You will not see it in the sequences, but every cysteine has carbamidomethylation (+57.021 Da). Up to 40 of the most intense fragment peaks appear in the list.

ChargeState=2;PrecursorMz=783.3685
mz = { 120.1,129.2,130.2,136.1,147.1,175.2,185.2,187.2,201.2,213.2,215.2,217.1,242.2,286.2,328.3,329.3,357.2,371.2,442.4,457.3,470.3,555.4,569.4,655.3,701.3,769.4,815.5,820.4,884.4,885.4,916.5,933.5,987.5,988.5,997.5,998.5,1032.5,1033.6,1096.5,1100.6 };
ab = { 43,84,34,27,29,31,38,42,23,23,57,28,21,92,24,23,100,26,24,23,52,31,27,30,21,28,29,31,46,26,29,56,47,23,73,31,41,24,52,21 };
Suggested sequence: DVAALVIDNGSGM[Oxidation]CK (0.99)
Elemental formula: C63H108N18O24S2; Mass error: -0.1 ppm; Bonds covered: 9 of 14; Order not fixed by the main ion series: D1-V2, G10-C14
Fragment ions:
- y1-H2O, 129.2
- y1, 147.1
- a2, 187.2
- b2, 215.2
- b3, 286.2
- b4, 357.2
- a5, 442.4
- b5, 470.3
- b6, 569.4
- y6, 655.3
- y7, 769.4
- y8, 884.4
- y8 isotope, 885.4
- y9, 997.5
- y9 isotope, 998.5
- y10, 1096.5

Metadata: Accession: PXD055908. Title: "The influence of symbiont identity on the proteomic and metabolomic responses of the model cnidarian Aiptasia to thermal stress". organism=Exaiptasia diaphana. Sample details: material: host tissue fraction (symbionts removed). Proteolysis: trypsin. Run on Orbitrap Fusion Lumos, fragmented with HCD. Fragment m/z values are accurate only to about 0.5.